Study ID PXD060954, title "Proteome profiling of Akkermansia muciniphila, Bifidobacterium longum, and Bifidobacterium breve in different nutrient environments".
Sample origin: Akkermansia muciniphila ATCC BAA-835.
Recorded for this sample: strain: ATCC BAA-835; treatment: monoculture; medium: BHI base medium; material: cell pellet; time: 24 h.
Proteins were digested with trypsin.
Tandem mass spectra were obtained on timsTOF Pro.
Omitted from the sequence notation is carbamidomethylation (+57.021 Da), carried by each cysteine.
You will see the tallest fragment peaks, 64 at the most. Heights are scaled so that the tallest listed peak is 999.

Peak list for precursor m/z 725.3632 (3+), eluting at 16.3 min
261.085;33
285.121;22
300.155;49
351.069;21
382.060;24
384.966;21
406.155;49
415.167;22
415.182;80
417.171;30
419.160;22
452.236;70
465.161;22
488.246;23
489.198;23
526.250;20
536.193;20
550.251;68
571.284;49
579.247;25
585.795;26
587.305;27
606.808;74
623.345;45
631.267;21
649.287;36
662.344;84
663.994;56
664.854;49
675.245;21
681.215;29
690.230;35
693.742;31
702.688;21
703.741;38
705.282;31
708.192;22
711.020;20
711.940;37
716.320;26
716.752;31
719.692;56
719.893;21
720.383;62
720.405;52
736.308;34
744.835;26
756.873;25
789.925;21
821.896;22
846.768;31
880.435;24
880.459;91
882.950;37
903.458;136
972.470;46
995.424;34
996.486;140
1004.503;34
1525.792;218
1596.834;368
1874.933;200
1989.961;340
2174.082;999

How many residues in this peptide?
Residue count: 21.

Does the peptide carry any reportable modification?
No.

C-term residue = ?
Residue: arginine (R).

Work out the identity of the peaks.
903.458 (y9); 452.236 (y9++); 1004.503 (y10); 571.284 (y11++); 606.808 (y12++); 719.893 (y14++); 1525.792 (y15); 1596.834 (y16); 880.459 (y17++); 1874.933 (y18); 1989.961 (y19); 663.994 (y19+++); 300.155 (b3); 415.182 (b4); 649.287 (b6); 736.308 (b7); 585.795 (b11++); 756.873 (b15++); 789.925 (y16-H2O++); 631.267 (b6-H2O); 719.692 (precursor-NH3+++); 2174.082 (precursor); 465.161 (internal DDYA)

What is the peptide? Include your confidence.
#1 ALDDYASILAHTPSGSSANKR: high